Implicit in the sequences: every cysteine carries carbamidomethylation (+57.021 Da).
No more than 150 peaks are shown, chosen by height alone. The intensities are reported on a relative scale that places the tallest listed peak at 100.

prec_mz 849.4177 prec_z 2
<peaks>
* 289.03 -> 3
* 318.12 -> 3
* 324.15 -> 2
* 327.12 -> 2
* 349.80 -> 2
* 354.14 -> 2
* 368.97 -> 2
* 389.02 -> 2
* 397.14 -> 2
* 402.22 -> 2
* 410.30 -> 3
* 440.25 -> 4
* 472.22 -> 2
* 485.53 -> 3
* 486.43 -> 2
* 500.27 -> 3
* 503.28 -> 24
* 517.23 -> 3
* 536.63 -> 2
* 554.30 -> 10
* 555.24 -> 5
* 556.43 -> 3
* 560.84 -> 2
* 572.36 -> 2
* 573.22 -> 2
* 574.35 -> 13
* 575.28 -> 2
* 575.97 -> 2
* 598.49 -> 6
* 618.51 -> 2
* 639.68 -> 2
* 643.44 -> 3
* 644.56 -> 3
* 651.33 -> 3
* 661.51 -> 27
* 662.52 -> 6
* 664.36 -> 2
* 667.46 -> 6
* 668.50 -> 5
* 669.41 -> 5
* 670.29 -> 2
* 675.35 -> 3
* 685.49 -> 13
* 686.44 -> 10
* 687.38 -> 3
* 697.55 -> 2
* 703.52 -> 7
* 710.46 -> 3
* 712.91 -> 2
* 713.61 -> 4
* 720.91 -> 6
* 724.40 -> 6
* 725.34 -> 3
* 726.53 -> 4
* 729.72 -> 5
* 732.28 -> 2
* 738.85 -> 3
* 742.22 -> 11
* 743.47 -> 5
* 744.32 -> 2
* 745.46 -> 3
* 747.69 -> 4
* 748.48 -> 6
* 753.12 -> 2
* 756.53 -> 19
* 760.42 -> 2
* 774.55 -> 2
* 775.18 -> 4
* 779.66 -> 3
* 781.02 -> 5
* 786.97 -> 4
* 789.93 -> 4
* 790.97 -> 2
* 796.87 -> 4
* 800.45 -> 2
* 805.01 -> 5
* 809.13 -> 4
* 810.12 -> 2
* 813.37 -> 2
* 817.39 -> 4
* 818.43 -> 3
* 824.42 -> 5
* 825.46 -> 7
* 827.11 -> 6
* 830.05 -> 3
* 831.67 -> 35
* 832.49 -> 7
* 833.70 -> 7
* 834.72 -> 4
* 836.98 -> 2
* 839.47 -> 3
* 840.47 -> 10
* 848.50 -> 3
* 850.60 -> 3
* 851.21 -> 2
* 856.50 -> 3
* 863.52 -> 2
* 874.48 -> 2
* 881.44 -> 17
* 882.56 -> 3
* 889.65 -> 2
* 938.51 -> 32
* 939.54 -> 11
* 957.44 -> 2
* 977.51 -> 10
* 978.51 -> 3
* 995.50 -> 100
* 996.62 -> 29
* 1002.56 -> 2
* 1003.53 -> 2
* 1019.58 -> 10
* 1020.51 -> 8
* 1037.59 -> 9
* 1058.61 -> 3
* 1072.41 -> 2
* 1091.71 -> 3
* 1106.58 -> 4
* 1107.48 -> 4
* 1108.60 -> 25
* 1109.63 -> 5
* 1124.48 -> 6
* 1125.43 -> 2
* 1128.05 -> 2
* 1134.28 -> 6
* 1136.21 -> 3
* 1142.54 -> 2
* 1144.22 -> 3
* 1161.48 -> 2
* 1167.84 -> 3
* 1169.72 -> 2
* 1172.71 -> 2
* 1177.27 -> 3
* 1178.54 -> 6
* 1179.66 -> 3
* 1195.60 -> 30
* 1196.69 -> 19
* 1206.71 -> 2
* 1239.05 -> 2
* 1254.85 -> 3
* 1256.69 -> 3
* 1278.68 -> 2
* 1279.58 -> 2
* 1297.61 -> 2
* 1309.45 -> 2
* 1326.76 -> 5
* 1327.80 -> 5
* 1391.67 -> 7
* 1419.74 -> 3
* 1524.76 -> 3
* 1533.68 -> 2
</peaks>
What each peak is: 402.22 -> y3 +LNR, 574.35 -> y5 +AT, 661.51 -> y6 +S, 824.42 -> y7 +Y, 881.44 -> y8 +G, 938.51 -> y9 +G, 995.50 -> y10 +G, 1108.60 -> y11 +L, 1195.60 -> y12 +S, 1326.76 -> y13 +M, 756.53 -> y15++ +AN, 703.52 -> b7, 760.42 -> b8 +G, 817.39 -> b9 +G, 874.48 -> b10 +G, 1037.59 -> b11 +Y, 1124.48 -> b12 +S, 863.52 -> y8-H2O, 977.51 -> y10-H2O, 354.14 -> b4-H2O, 572.36 -> b6-H2O, 685.49 -> b7-H2O, 856.50 -> b10-H2O, 1019.58 -> b11-H2O, 1106.58 -> b12-H2O, 1107.48 -> b12-NH3, 1391.67 -> b15-H2O, 675.35 -> a7, 503.28 -> b5 or y4, 840.47 -> precursor-H2O++, 575.28 -> y5 M+1, 662.52 -> y6 M+1, 882.56 -> y8 M+1, 939.54 -> y9 M+1, 996.62 -> y10 M+1, 1109.63 -> y11 M+1, 1125.43 -> b12 M+1, 1196.69 -> y12 M+1, 1327.80 -> y13 M+1
Proposed peptide: SVANMSLGGGYSATLNR, secure
Mods: none; Formula: C70H116N22O25S; Error: +0.3 ppm; Share of listed intensity explained: 55%; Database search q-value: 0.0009; Protein match: Peptidase S8 and S53 subtilisin kexin sedolisin, putative (ACA1_222700, L8GS49); Protein positions: 249-265; Precursor neutral mass: 1696.821 Da; Order not shown by the fragments: S1-V2, A3-N4, A13-T14, L15-R17

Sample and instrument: Source organism: Acanthamoeba castellanii. Experimental condition: strain: ATCC 30010; material: extracellular vesicles from culture supernatant; medium: PYG medium (proteose peptone yeast extract glucose); extract: exosome-like vesicle protein, trypsin digest, desalted. Digested with trypsin. The peptide ions were fragmented by CID; the mass spectrometer was LTQ Orbitrap. Expect fragment mass errors of up to 0.5 m/z.